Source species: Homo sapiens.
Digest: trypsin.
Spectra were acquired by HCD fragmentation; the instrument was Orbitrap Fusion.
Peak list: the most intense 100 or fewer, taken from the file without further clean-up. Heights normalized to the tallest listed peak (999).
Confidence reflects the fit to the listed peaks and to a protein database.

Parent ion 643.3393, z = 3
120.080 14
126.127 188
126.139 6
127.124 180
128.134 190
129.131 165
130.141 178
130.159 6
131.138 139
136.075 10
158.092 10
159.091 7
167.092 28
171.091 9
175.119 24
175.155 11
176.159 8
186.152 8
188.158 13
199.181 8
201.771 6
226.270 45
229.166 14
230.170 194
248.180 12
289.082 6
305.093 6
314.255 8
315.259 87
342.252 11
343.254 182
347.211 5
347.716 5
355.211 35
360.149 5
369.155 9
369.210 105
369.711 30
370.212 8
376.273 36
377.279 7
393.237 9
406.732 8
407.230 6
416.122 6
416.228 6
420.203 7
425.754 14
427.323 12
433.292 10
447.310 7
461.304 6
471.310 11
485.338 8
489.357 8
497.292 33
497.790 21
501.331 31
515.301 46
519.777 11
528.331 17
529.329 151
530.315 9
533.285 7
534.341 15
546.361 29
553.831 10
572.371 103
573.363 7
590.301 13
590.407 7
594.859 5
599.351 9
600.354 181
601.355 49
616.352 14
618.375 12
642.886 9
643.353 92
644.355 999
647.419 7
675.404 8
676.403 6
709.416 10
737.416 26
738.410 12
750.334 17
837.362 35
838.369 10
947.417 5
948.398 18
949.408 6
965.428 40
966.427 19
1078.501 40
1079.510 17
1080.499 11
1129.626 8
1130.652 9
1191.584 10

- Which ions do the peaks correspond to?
  126.13 tag reporter
127.12 tag reporter
128.13 tag reporter
129.13 tag reporter
130.14 tag reporter
131.14 tag reporter
158.09 y1-NH3
175.12 y1
230.17 tag ion
369.21 b5²⁺
369.71 b5²⁺ 13C
370.21 b5²⁺ 13C2
416.23 b2
420.20 y4
425.75 b6²⁺
501.33 a3
529.33 b3
533.29 y5
590.30 y6
600.35 b4
601.36 b4 13C
709.42 a5
737.42 b5
750.33 y7
837.36 y8
838.37 y8 13C
947.42 y9-H2O
948.40 y9-NH3
949.41 y9-NH3 13C
965.43 y9
966.43 y9 13C
1078.50 y10
1079.51 y10 13C
1191.58 y11

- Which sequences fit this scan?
  (tmt)-EGLAHLIQSC(cam)GLGGMR
Estimated confidence: near certain, 99%